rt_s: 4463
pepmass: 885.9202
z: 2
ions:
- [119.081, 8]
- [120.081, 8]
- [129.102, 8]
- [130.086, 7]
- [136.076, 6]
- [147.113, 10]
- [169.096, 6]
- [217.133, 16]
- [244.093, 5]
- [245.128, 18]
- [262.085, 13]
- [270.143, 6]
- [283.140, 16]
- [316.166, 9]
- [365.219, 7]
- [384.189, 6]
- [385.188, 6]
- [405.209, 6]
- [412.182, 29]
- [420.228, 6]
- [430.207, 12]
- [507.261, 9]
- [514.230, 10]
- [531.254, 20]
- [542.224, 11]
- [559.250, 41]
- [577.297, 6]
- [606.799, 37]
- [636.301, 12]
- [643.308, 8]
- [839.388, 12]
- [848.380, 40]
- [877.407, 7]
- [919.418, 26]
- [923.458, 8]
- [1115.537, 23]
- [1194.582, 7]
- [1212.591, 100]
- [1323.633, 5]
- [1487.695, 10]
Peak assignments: 147.113 (y(1)), 420.228 (y(3)), 507.261 (y(4)), 636.301 (y(5)), 848.380 (y(7)), 919.418 (y(8)), 1115.537 (y(10)), 1212.591 (y(11)), 606.799 (y(11)^2), 245.128 (b(2)), 316.166 (b(3)), 430.207 (b(4)), 559.250 (b(5)), 923.458 (b(9)), 129.102 (y(1)-H2O), 130.086 (y(1)-NH3), 1194.582 (y(11)-H2O), 1323.633 (y(12)-H2O), 542.224 (b(5)-NH3), 217.133 (a(2)), 531.254 (a(5)), 877.407 (precursor-NH3^2), 169.096 (int. PA), 244.093 (int. NE), 283.140 (int. PAN), 365.219 (int. PPVA), 412.182 (int. PANE), 577.297 (int. PPVAPD), 120.081 (imm(F))
Best candidate: FPANEPPVAPDESC[Carbamidomethyl]LK - near certain
Formula: C78H119N19O26S; Calculated mass: 1769.8294 Da; Intensity explained: 85%; Bonds covered: 11 of 15; Protein: A-kinase anchor protein 3 (AKAP3, O75969); Position in protein: 559-574; Measured neutral mass: 1769.826 Da

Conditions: The material is from Homo sapiens. Ejaculated human spermatozoa proteins fractionated and trypsin-digested; shotgun LC-MS/MS on Q Exactive instruments, with targeted LC-SRM and immunohistochemistry validation. Sample conditions: material: ejaculated spermatozoa. These are HCD spectra.